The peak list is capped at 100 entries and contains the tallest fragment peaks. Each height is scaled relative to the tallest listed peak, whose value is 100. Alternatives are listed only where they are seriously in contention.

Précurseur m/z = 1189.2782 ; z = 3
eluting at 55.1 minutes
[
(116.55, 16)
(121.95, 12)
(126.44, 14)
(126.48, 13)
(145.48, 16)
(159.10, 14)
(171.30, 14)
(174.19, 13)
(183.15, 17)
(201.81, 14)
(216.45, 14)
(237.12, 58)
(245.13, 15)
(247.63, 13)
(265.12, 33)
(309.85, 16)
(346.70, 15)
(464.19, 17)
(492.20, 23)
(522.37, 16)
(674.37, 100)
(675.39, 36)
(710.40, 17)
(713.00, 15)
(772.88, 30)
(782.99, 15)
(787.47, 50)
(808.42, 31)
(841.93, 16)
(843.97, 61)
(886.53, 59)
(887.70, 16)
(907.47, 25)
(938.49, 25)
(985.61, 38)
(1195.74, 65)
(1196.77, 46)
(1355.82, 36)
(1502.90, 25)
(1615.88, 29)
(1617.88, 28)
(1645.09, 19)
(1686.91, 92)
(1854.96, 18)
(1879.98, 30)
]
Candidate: TYPFGWYQKPIAQNNAPSFC(+57.02)PLVVLPSLTEK
Confidence: 60%
Labelled peaks: {"a2": 237.12, "PF internal": 245.13, "b2": 265.12, "PSFC(+57.02) internal": 492.20, "y6": 674.37, "y7": 787.47, "y15++": 843.97, "y8": 886.53, "y9": 985.61, "y11": 1195.74, "y15": 1686.91}

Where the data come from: The sample was prepared from Homo sapiens. MS2 fragmentation method: HCD.